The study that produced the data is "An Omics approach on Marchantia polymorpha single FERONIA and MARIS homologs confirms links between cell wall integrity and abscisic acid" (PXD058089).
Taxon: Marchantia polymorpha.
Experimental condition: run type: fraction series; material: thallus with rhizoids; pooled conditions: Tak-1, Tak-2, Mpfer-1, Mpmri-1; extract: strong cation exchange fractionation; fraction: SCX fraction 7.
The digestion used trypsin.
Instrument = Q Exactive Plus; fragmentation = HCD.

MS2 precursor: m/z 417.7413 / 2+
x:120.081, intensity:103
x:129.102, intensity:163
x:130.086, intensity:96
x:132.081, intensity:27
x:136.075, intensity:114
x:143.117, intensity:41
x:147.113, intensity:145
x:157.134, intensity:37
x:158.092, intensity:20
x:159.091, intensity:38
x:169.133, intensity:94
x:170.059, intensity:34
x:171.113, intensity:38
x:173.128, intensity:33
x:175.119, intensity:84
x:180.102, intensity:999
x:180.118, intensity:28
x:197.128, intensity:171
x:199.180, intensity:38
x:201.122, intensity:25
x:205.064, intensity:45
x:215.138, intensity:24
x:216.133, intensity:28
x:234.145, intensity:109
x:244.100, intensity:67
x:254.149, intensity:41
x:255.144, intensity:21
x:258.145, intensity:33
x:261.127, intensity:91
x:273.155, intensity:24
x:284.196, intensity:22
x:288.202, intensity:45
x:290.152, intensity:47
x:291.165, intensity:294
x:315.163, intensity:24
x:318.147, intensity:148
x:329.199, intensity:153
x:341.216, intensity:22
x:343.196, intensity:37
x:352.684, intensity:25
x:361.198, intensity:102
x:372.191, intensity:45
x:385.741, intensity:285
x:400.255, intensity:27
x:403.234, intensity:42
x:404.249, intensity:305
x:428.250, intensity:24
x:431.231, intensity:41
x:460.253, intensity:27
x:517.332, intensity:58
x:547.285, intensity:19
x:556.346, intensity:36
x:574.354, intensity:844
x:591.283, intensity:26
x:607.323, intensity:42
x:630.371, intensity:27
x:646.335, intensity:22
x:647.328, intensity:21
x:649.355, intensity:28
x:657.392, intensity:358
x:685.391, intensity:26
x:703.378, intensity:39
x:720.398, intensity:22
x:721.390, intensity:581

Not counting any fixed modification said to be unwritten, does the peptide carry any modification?
Yes. Modification list: oxidation on M2.

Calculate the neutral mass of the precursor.
833.468 Da. Working: subtract the proton mass 1.00728 from the m/z, then multiply by 2.

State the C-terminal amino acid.
Lysine [K].

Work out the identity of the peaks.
{"129.102": "y1-H2O", "130.086": "y1-NH3", "143.117": "int GI-CO", "147.113": "y1", "171.113": "int GI", "197.128": "b2-CH4SO", "205.064": "int M[Oxidation]G", "216.133": "y2-H2O", "234.145": "y2", "254.149": "b3-CH4SO", "258.145": "int LGS", "261.127": "b2", "273.155": "y3-H2O", "284.196": "int GIL", "290.152": "a3", "291.165": "y3", "318.147": "b3", "329.199": "y7-CH4SO²⁺", "341.216": "int GILG", "352.684": "y7-NH3²⁺", "361.198": "y7²⁺", "385.741": "precursor-CH4SO²⁺", "403.234": "a4", "404.249": "y4", "431.231": "b4", "517.332": "y5", "556.346": "y6-H2O", "574.354": "y6", "657.392": "y7-CH4SO", "703.378": "y7-H2O", "721.390": "y7"}

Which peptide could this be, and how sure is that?
IM[Oxidation]GILGSK
Chance of being right: 99%
Lower-ranked matches: none close

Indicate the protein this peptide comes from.
ACT domain-containing protein (AXG93_3491s1010, A0A176VPN1), residues 613 to 620.

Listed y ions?
y1, y2, y3, y4, y5, y6 and y7.

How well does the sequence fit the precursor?
The theoretical value, m/z 417.7413, yields a relative error of 0.0 ppm.